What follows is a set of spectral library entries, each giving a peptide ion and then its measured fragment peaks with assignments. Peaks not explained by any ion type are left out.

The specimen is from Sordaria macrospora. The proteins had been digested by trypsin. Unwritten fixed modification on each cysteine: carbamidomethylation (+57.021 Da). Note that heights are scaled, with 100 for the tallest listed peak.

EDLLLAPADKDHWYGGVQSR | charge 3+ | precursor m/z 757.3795
175.119	11	y1
199.180	10	int LL-CO
201.123	61	int DL-CO
227.065	13	b2-H2O
227.175	13	int LL
229.118	10	int DL
245.076	58	b2
284.123	6	int PAD
340.149	12	b3-H2O
342.201	6	int DLL
358.160	80	b3
390.209	4	y3
412.218	11	int PADK
443.251	13	a4
453.235	12	b4-H2O
471.244	27	b4
527.241	10	int PADKD
603.321	39	y6
766.384	59	y7
799.875	7	y14-NH3²⁺
835.392	6	y15-NH3²⁺
843.898	22	y15²⁺
952.464	49	y8
1089.517	49	y9
1204.555	18	y10
1332.633	17	y11
1447.657	8	y12
1615.756	100	y14
1799.881	40	y16
Conf.: 0.99

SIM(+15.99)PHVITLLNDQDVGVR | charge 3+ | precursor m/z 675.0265
173.128	32	a2
175.119	17	y1
187.144	7	int IT-CO
201.123	11	b2
215.139	3	int IT
228.134	4	int LN
230.077	4	int ND
235.119	11	int PH
237.134	2	int HV
244.092	4	int DQ
274.188	2	y2
331.208	35	y3
334.187	5	int PHV
343.161	4	int LND
348.158	7	b3
430.277	59	y4
447.271	4	int PHVI
473.163	3	int NDQD
545.302	39	y5
582.267	6	b5
653.344	12	a6
656.335	19	y6-NH3
673.363	48	y6
681.336	21	b6
730.425	2	b7-CH4SO
766.424	2	a7
788.389	47	y7
794.419	22	b7
877.460	46	b8-H2O
884.422	3	y8-H2O
885.408	34	y8-NH3
895.471	35	b8
902.432	100	y8
944.553	4	b9-CH4SO
980.561	2	a9
990.539	34	b9-H2O
998.484	12	y9-NH3
1008.554	42	b9
1015.520	19	y9
1121.645	4	b10
1229.644	2	y11
Conf.: 0.99